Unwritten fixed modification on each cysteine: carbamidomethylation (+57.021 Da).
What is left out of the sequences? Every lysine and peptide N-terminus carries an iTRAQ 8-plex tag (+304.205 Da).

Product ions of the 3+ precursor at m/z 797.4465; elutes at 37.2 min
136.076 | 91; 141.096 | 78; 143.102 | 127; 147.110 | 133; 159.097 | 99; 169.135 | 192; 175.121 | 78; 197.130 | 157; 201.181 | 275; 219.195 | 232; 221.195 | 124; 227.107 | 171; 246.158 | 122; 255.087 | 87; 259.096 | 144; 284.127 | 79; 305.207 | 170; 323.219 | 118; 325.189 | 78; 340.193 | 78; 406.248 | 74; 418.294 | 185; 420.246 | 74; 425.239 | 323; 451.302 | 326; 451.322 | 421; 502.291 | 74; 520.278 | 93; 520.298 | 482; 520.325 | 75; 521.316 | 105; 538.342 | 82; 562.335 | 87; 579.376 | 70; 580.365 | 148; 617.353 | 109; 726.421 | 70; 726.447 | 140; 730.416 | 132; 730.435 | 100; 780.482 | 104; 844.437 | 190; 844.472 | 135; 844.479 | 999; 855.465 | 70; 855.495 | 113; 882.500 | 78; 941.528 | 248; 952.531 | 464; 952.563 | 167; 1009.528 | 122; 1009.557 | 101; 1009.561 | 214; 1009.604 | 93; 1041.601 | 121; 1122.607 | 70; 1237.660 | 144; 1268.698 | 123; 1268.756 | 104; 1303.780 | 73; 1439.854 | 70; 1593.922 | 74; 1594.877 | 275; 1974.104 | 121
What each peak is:
ion	m/z
y1	451.322
y2	579.376
y3	726.447
y4	855.495
y5	952.531
y6	1009.561
y8	1237.660
b2	520.298
b3	617.353
b4	730.435
b5	844.479
b6	941.528
b9	1268.698
b2-H2O	502.291
PVID internal	425.239
Peptide: TNPLNPVIDLGPEFQK (0.99)
Modified residues: only the fixed ones
Formula: C95[13C]14H176N26[15N]2O31
Calculated mass: 2389.3467 Da
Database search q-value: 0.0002
Observed mass: 2389.318 Da
Order taken from the database: T1-N2, V7-I8

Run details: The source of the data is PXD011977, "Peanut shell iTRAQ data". Species: Arachis hypogaea. The sample: run type: fraction series; material: shell; extract: high-pH reversed-phase peptide fraction; itraq channels: mixed treatment conditions. Protein digestion was performed with trypsin. For these measurements the instrument was TripleTOF 5600.